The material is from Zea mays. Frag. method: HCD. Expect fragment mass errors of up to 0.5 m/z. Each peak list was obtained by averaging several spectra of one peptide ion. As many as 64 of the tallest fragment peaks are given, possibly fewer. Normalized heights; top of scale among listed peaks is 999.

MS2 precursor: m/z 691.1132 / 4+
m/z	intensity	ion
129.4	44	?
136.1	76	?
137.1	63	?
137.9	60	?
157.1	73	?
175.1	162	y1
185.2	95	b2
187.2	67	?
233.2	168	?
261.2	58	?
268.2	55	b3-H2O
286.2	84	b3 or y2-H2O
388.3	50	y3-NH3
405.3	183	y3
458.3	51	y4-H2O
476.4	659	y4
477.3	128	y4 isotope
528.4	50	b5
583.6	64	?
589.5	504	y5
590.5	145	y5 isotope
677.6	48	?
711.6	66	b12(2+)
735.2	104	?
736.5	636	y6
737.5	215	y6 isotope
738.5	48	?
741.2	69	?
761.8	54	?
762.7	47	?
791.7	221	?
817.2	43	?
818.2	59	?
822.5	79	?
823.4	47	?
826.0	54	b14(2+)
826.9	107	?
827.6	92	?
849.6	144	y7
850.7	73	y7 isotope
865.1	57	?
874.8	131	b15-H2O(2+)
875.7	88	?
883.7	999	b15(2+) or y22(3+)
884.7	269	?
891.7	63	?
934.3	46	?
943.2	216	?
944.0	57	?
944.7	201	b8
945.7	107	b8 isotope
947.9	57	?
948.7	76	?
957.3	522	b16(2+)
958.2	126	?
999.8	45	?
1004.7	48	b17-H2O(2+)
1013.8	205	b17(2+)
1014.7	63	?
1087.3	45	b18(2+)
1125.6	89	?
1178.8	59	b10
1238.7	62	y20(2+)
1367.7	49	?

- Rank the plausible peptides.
  IATIELFRPHNETQDFLFIATER
Reliability: secure, 99%

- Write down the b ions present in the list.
  b2, b5, b8, b10, b12, b14, b16, b17 and b18.

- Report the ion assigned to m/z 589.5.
  Peak at m/z 589.5, assigned y5: the last 5 residues (IATER), charge 1+.

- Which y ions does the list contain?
  y1, y3, y4, y5, y6, y7 and y20.